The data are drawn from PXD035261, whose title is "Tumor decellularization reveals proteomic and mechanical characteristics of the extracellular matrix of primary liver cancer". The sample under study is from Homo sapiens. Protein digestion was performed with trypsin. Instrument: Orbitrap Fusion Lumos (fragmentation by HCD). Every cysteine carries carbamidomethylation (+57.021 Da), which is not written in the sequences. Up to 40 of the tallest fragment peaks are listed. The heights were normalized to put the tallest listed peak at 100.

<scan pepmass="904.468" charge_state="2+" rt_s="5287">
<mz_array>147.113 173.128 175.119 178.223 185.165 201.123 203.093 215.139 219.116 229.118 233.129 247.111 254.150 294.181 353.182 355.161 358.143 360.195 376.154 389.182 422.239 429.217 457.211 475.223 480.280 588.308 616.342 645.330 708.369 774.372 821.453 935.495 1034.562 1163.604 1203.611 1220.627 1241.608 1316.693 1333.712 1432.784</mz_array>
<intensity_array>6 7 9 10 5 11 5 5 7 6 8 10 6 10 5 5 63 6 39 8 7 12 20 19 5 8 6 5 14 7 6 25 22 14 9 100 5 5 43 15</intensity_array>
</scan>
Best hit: EVM[Oxidation]VLGEVNINNSVFK
Assignment confidence: confident
Mods: oxidation on M3
Monoisotopic mass: 1806.9186 Da
Matched intensity: 82%
Bond coverage: 12 of 15
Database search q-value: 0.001
Source protein: Beta-nerve growth factor (NGF, P01138)
Protein positions: 156-171
Measured neutral mass: 1806.921 Da
Residues whose order the peaks leave open: E1-V2, S13-V14
Assignments:
m/z 147.113: y1 +K
m/z 294.181: y2 +F
m/z 480.280: y4 +SV
m/z 708.369: y6 +NN
m/z 821.453: y7 +I
m/z 935.495: y8 +N
m/z 1034.562: y9 +V
m/z 1163.604: y10 +E
m/z 1220.627: y11 +G
m/z 1333.712: y12 +L
m/z 1432.784: y13 +V
m/z 229.118: b2 +EV
m/z 376.154: b3 +M[Oxidation]
m/z 475.223: b4 +V
m/z 588.308: b5 +L
m/z 645.330: b6 +G
m/z 774.372: b7 +E
m/z 1203.611: y11-NH3
m/z 1316.693: y12-NH3
m/z 358.143: b3-H2O
m/z 457.211: b4-H2O
m/z 201.123: a2
m/z 219.116: int. VM[Oxidation]-CO
m/z 247.111: int. VM[Oxidation]
m/z 360.195: int. M[Oxidation]VL